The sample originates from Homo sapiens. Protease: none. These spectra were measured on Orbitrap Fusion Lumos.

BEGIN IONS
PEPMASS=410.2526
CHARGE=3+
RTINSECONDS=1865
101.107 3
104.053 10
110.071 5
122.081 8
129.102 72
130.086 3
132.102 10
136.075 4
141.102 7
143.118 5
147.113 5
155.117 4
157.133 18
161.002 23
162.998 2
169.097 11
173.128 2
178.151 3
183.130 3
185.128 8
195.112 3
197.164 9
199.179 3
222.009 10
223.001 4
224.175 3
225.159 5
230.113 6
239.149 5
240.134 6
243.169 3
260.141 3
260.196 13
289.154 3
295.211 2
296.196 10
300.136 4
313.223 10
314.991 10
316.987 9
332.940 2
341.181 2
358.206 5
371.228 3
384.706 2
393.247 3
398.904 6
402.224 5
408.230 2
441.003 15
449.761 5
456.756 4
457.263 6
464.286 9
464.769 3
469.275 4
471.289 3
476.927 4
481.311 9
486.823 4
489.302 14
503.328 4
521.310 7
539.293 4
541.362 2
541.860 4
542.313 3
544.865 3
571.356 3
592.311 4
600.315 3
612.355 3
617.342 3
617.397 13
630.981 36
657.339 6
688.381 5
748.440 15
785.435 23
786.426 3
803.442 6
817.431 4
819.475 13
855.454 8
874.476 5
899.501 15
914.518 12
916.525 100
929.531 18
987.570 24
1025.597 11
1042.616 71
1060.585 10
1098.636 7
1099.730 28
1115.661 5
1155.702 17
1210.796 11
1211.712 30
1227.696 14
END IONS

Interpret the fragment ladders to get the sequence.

A neutral mass of 1227.736 Da follows from the precursor at m/z 410.2526 with charge 3+.

y series read C-terminus first; origin at water plus a proton (19.018):
y1 132.102: +113.084 = L/I
y2 260.196: +128.094 = K
y4 489.302: +229.106 = tentatively Q + T, order unknown
y5 617.397: +128.095 = K
y6 748.440: +131.043 = M
y7 819.475: +71.035 = A
y8 916.525: +97.050 = P
y9 987.570: +71.045 = A
Going from the last y ion to the whole peptide (MH+): 241.17 = tentatively K + L/I, order unknown

Starting from a proton (1.007), the b series reads from the N-terminus:
b? 313.223: +312.216 = maybe R + R
b? 481.311: +168.088 = tentatively A + P, order unknown
b? 612.355: +131.044 = M

So far the sequence reads <gap 241.17>APAMK<gap 229.106>KL, with masses in place of the unread parts. L is written for L/I.

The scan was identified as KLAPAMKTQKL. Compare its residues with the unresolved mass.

Gap 241.17 -> KL (241.179)
Gap 229.106 -> TQ (229.106)
Peptide mass: 1227.737 Da (calculated).

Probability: 0.99
Assignments: a1 at 101.107 | immonium M at 104.053 | y1 at 132.102 | b2-H2O at 224.175 | b2-NH3 at 225.159 | APA internal at 240.134 | y2-NH3 at 243.169 | y2 at 260.196 | b3-H2O at 295.211 | b3-NH3 at 296.196 | PAM internal at 300.136 | b3 at 313.223 | KTQ internal at 358.206 | y3-NH3 at 371.228 | b4-NH3 at 393.247 | y8-H2O++ at 449.761 | b5-NH3 at 464.286 | y4-H2O at 471.289 | b5 at 481.311 | y4 at 489.302 | y10-NH3++ at 542.313 | b6 at 612.355 | y5 at 617.397 | PAMKTQ internal at 657.339 | y6 at 748.440 | y7 at 819.475 | y8-NH3 at 899.501 | y8 at 916.525 | y9 at 987.570